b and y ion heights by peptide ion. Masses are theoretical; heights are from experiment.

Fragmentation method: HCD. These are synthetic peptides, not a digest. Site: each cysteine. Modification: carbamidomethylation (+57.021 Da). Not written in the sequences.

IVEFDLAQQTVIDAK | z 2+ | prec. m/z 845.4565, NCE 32
147.1128/0.186 <y1>
213.1598/1.000 <b2>
218.1499/0.418 <y2>
333.1768/0.537 <y3>
342.2024/0.527 <b3>
446.2609/0.489 <y4>
489.2708/0.054 <b4>
545.3293/0.232 <y5>
604.2977/0.229 <b5>
646.3770/0.353 <y6>
717.3818/0.062 <b6>
739.3803/0.046 <y13++>
774.4356/0.285 <y7>
788.4189/0.055 <b7>
902.4942/0.421 <y8>
916.4775/0.034 <b8>
973.5313/0.787 <y9>
1044.5360/0.029 <b9>
1086.6154/0.366 <y10>
1145.5837/0.015 <b10>
1201.6423/0.419 <y11>
1348.7107/0.358 <y12>
1477.7533/0.338 <y13>
1576.8217/0.032 <y14>

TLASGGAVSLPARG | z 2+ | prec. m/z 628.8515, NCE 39
215.1390/1.000 <b2>
232.1404/0.036 <y2>
286.1761/0.147 <b3>
303.1775/0.024 <y3>
373.2082/0.022 <b4>
400.2303/0.552 <y4>
487.2511/0.011 <b6>
513.3143/0.167 <y5>
558.2882/0.008 <b7>
600.3464/0.662 <y6>
699.4148/0.357 <y7>
770.4519/0.141 <y8>
827.4734/0.244 <y9>
884.4948/0.426 <y10>
954.5255/0.018 <b11>
971.5269/0.610 <y11>
1025.5626/0.026 <b12>
1042.5640/0.699 <y12>
1155.6481/0.010 <y13>

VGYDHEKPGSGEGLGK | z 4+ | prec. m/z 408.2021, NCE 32
147.1128/0.297 <y1>
157.0972/0.063 <b2>
204.1343/0.513 <y2>
317.2183/0.082 <y3>
374.2398/0.269 <y4>
399.2070/0.268 <y12+++>
401.2087/0.362 <y9++>
437.5493/0.266 <y13+++>
465.2562/0.065 <y10++>
491.9038/0.177 <y14+++>
492.2327/0.186 <b9++>
503.2824/0.065 <y5>
510.9109/1.000 <y15+++>
529.7775/0.053 <y11++>
560.3038/0.144 <y6>
598.3069/0.321 <y12++>
647.3359/0.216 <y7>
655.8204/0.248 <y13++>
657.2914/0.058 <b13++>
704.3574/0.248 <y8>
801.4101/0.471 <y9>
929.5051/0.079 <y10>
1058.5476/0.034 <y11>

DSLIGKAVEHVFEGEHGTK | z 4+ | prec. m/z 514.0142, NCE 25
147.1128/0.023 <y1>
203.0663/0.141 <b2>
221.6241/0.051 <y4++>
305.1819/0.043 <y3>
314.6561/0.106 <y6++>
316.1503/0.148 <b3>
380.8526/0.097 <y10+++>
429.2344/0.066 <b4>
442.2408/0.028 <y4>
452.7116/0.112 <y8++>
480.5686/0.037 <y13+++>
502.2458/0.125 <y9++>
523.2670/0.059 <y14+++>
525.7825/0.120 <b10++>
542.2741/0.759 <y15+++>
570.7753/0.103 <y10++>
575.3168/0.096 <b11++>
579.9688/1.000 <y16+++>
583.6249/0.034 <b16+++>
617.6635/0.416 <y17+++>
635.2966/0.036 <y11++>
636.3146/0.040 <b18+++>
646.6742/0.064 <y18+++>
713.3723/0.080 <b13++>
720.3493/0.087 <y13++>
812.9075/0.039 <y15++>
904.4159/0.045 <y8>

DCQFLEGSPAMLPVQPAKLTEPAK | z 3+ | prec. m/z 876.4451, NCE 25
147.1128/0.022 <y1>
276.0649/0.281 <b2>
315.2027/0.162 <y3>
404.1234/0.479 <b3>
444.2453/0.014 <y4>
477.7846/0.028 <y9++>
541.8138/0.021 <y10++>
545.2930/0.033 <y5>
551.1918/0.522 <b4>
639.8745/0.233 <y12++>
658.3770/0.021 <y6>
664.2759/0.250 <b5>
696.4165/0.074 <y13++>
761.9367/0.034 <y14++>
793.3185/0.145 <b6>
797.4553/0.015 <y15++>
845.9816/0.708 <y16++>
850.3400/0.027 <b7>
889.4977/0.192 <y17++>
918.0084/1.000 <y18++>
937.3720/0.093 <b8>
954.5618/0.144 <y9>
982.5297/0.861 <y19++>
1039.0718/0.610 <y20++>
1042.0212/0.015 <b19++>
1082.6205/0.026 <y10>
1092.5450/0.018 <b20++>
1112.6060/0.403 <y21++>
1176.6353/0.126 <y22++>
1278.7416/0.477 <y12>
1349.5864/0.021 <b12>
1391.8257/0.070 <y13>

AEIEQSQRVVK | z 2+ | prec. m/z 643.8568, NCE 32
147.1128/0.424 <y1>
201.0870/0.958 <b2>
246.1812/0.263 <y2>
314.1711/0.317 <b3>
345.2496/0.056 <y3>
422.7536/0.142 <y7++>
443.2137/0.193 <b4>
471.7356/0.519 <b8++>
487.2749/0.344 <y8++>
501.3507/0.121 <y4>
521.2698/0.112 <b9++>
543.8170/1.000 <y9++>
570.8040/0.027 <b10++>
571.2722/0.037 <b5>
608.3383/0.208 <y10++>
629.4093/0.182 <y5>
658.3043/0.030 <b6>
716.4413/0.685 <y6>
844.4999/0.754 <y7>
942.4639/0.246 <b8>
973.5425/0.996 <y8>
1041.5323/0.359 <b9>
1086.6266/0.407 <y9>
1140.6007/0.432 <b10>

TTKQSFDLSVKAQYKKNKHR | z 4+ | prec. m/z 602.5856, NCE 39
175.1190/0.837 <y1>
203.1026/0.199 <b2>
277.6615/0.041 <y4++>
312.1779/0.472 <y2>
331.1976/0.048 <b3>
341.7090/0.109 <y5++>
404.6954/0.063 <b7++>
405.7565/0.095 <y6++>
434.2581/0.074 <y10+++>
440.2728/0.340 <y3>
459.2562/0.212 <b4>
467.2809/0.031 <y11+++>
487.2881/0.167 <y7++>
496.2916/0.106 <y12+++>
533.9863/0.075 <y13+++>
546.2882/0.091 <b5>
551.3174/0.151 <y8++>
554.3157/0.971 <y4>
572.3286/0.025 <y14+++>
586.8360/0.821 <y9++>
621.3514/0.046 <y15+++>
650.3621/0.087 <y16+++>
650.8835/1.000 <y10++>
682.4107/0.909 <y5>
693.3566/0.051 <b6>
700.4177/0.329 <y11++>
743.9337/0.578 <y12++>
800.4757/0.248 <y13++>
808.3835/0.208 <b7>
810.5057/0.439 <y6>
857.9892/0.252 <y14++>
921.4677/0.026 <b8>
931.5234/0.084 <y15++>
973.5690/0.469 <y7>
975.0394/0.131 <y16++>
1039.0687/0.036 <y17++>
1101.6276/0.277 <y8>
1172.6647/0.412 <y9>
1300.7596/0.170 <y10>
1486.8601/0.030 <y12>

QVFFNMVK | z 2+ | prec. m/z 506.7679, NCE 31
147.1128/0.365 <y1>
228.1343/0.114 <b2>
246.1812/0.218 <y2>
319.6702/0.014 <y5++>
375.2027/0.013 <b3>
377.2217/0.166 <y3>
393.2044/0.124 <y6++>
491.2646/0.563 <y4>
636.3140/0.011 <b5>
638.3331/0.768 <y5>
785.4014/1.000 <y6>
884.4698/0.082 <y7>

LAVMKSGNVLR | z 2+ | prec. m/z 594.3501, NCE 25
175.1190/0.149 <y1>
185.1284/0.492 <b2>
284.1969/0.599 <b3>
387.2350/0.177 <y7++>
415.2374/0.129 <b4>
452.7553/0.366 <y8++>
502.2895/0.998 <y9++>
537.8080/0.491 <y10++>
543.3323/0.043 <b5>
558.3358/0.324 <y5>
630.3643/0.070 <b6>
645.3679/1.000 <y6>
773.4628/0.652 <y7>
904.5033/0.695 <y8>
1003.5717/0.209 <y9>

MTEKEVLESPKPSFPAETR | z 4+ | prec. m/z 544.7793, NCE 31
175.1190/0.077 <y1>
233.0954/0.069 <b2>
276.1666/0.294 <y2>
287.1532/1.000 <y5++>
360.6874/0.016 <y6++>
405.2092/0.272 <y3>
406.2155/0.066 <y11+++>
416.2177/0.018 <b7++>
452.7298/0.035 <y8++>
476.2463/0.571 <y4>
480.7390/0.018 <b8++>
486.2499/0.020 <b13+++>
490.2330/0.046 <b4>
516.7773/0.029 <y9++>
519.9472/0.017 <y14+++>
524.2550/0.033 <b9++>
535.2727/0.015 <b14+++>
565.3036/0.065 <y10++>
573.2991/0.843 <y5>
605.6597/0.033 <y16+++>
608.8196/0.103 <y11++>
619.2756/0.101 <b5>
673.3409/0.129 <y12++>
682.3565/0.137 <y18+++>
685.3552/0.016 <b12++>
718.3440/0.264 <b6>
720.3675/0.148 <y6>
728.8712/0.148 <b13++>
729.8830/0.101 <y13++>
779.4172/0.044 <y14++>
802.4055/0.092 <b14++>
807.3995/0.019 <y7>
831.4280/0.139 <b7>
843.9385/0.037 <y15++>
886.4504/0.061 <b16++>
904.4523/0.244 <y8>
907.9860/0.027 <y16++>
960.4706/0.155 <b8>
1047.5027/0.083 <b9>

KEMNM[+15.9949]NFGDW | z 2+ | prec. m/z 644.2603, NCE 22
205.0972/0.785 <y1>
320.1241/0.361 <y2>
377.1456/0.135 <y3>
389.1853/0.107 <b3>
503.2282/0.070 <b4>
524.2140/0.086 <y4>
542.2153/0.132 <b9++>
638.2569/0.067 <y5>
650.2637/0.058 <b5>
764.3066/0.119 <b6>
911.3750/0.310 <b7>
968.3964/0.426 <b8>
1083.4233/1.000 <b9>

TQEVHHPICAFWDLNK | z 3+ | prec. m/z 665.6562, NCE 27
147.1128/0.177 <y1>
230.1135/0.712 <b2>
261.1557/0.232 <y2>
359.1561/0.271 <b3>
366.6748/0.079 <b6++>
374.2398/0.249 <y3>
415.2012/0.037 <b7++>
447.2294/0.048 <y7++>
471.7432/0.252 <b8++>
489.2667/0.112 <y4>
527.2448/0.035 <y8++>
551.7585/0.144 <b9++>
587.2771/0.234 <b10++>
595.2834/0.112 <b5>
632.3132/0.551 <y10++>
660.8113/0.149 <b11++>
675.3461/0.244 <y5>
700.8427/0.210 <y11++>
732.3423/0.360 <b6>
753.8510/0.074 <b12++>
769.3721/0.270 <y12++>
811.3644/0.449 <b13++>
818.9063/0.175 <y13++>
867.9065/0.033 <b14++>
883.4276/1.000 <y14++>
893.4516/0.198 <y7>
924.9279/0.057 <b15++>
942.4792/0.051 <b8>
947.4568/0.078 <y15++>
1053.4822/0.354 <y8>
1166.5663/0.054 <y9>
1263.6190/0.335 <y10>
1320.6154/0.028 <b11>
1400.6780/0.068 <y11>